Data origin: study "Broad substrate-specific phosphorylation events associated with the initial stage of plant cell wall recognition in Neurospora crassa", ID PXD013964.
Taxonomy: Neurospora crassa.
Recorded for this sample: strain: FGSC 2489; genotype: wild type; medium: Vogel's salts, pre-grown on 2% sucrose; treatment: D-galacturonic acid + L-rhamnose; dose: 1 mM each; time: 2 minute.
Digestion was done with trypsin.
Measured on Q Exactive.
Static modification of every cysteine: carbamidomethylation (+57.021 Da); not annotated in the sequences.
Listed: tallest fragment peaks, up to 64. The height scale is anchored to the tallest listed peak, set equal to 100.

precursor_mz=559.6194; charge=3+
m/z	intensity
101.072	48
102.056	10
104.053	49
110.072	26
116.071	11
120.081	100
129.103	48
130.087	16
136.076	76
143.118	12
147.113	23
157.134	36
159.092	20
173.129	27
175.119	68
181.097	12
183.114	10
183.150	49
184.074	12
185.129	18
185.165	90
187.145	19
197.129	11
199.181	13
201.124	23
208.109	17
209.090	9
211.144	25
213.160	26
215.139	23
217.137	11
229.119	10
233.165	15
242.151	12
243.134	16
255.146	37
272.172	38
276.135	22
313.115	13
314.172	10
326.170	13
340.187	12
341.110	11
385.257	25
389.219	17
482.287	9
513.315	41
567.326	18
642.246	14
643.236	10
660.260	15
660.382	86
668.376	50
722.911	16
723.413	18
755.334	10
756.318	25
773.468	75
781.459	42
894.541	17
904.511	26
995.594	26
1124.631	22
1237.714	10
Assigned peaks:
y1 +R 175.12
y2 +P 272.17
y3 +I 385.26
y4 +Q 513.32
y5 +F 660.38
y6 +L 773.47
y7 +M 904.51
b6 660.26
y2-NH3 255.15
b3-NH3 341.11
b6-H2O 642.25
b6-NH3 643.24
b7-H2O 755.33
b7-NH3 756.32
a1 101.07
int. LFQ 389.22
Imm-M 104.05
Imm-F 120.08
Matches:
1. QNDSTNLMLFQIPR (prob. 0.99)
PTMs: none
Elemental formula: C72H117N21O23S
Calculated mass: 1675.8352 Da
Bond coverage: 8 of 13
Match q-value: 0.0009
Taxon: Neurospora crassa
Precursor neutral mass: 1675.836 Da
Stretches of unproven order: Q1-N6